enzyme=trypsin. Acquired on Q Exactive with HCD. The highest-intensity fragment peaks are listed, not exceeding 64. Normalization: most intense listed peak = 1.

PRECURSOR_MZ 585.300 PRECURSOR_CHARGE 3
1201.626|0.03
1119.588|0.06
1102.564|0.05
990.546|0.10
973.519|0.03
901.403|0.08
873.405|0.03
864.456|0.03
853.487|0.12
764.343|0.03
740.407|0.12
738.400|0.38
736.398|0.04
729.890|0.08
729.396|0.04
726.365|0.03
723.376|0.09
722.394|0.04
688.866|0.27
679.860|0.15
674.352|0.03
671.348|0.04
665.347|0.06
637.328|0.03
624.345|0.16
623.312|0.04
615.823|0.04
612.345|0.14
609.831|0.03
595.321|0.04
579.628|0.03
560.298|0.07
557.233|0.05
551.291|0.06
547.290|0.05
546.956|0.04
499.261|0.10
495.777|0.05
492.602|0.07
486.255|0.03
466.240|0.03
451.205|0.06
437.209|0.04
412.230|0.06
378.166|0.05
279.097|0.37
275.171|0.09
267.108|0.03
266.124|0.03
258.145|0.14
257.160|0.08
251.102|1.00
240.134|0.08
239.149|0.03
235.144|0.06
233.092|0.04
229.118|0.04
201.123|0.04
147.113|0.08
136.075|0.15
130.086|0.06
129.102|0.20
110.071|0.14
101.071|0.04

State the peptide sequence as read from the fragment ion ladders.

In neutral form, the 3+ precursor at m/z 585.300 has a mass of 1752.878 Da.

y series, reading in from the C-terminus, initial value water plus a proton (19.018):
y1 147.113: +128.095 = K
y2 275.171: +128.058 = Q
y3 412.230: +137.059 = H
y4 499.261: +87.031 = S
y5 612.345: +113.084 = L/I
y6 740.407: +128.062 = Q
y7 853.487: +113.080 = L/I
y8 990.546: +137.059 = H
y9 1119.588: +129.042 = E
Between the last y ion and the whole peptide (MH+): 634.30 = a gap of unknown composition

The b ions, taken from the N-terminus, build up from a proton (1.007):
b2 279.097: +278.090 = perhaps D + Y, or F + M, or M + M(+15.99) (order unknown)
b3 378.166: +99.069 = V
b(n) 764.343: +386.177 = a gap of unknown composition
b(n) 901.403: +137.060 = H

Between the cleavages of b 378.166 and y 1119.588, by the precursor mass: 257.14 = perhaps E + K, or R + T (order unknown)

From these steps alone: (278.090 Da)V(257.14 Da)EHLQLSHQK. I and L are not distinguished.

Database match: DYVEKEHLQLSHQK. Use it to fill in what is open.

- DY: calculated 278.090, observed 278.090
- EK: calculated 257.138, observed 257.14
Peptide mass: 1752.879 Da (calculated).

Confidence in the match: almost certain, 99%
What each peak is: 101.07 (immonium Q) | 110.07 (immonium H) | 129.10 (y1-H2O) | 130.09 (y1-NH3) | 136.08 (immonium Y) | 147.11 (y1) | 201.12 (internal LS) | 229.12 (internal VE) | 251.10 (a2) | 257.16 (y2-H2O) | 258.15 (y2-NH3) | 266.12 (internal HQ) | 267.11 (internal EH) | 275.17 (y2) | 279.10 (b2) | 378.17 (b3) | 412.23 (y3) | 451.21 (b7²⁺) | 466.24 (internal QLSH) | 486.26 (internal VEKE) | 492.60 (y12³⁺) | 495.78 (y8²⁺) | 499.26 (y4) | 546.96 (y13³⁺) | 547.29 (y13³⁺ 13C) | 551.29 (y9-H2O²⁺) | 560.30 (y9²⁺) | 579.63 (precursor-NH3³⁺) | 595.32 (y5-NH3) | 612.35 (y5) | 624.35 (y10²⁺) | 679.86 (y11-H2O²⁺) | 688.87 (y11²⁺) | 722.39 (y6-H2O) | 723.38 (y6-NH3) | 729.40 (y12-H2O²⁺) | 729.89 (y12-NH3²⁺) | 738.40 (y12²⁺) | 740.41 (y6) | 764.34 (b6) | 853.49 (y7) | 873.41 (a7) | 901.40 (b7) | 973.52 (y8-NH3) | 990.55 (y8) | 1102.56 (y9-NH3) | 1119.59 (y9)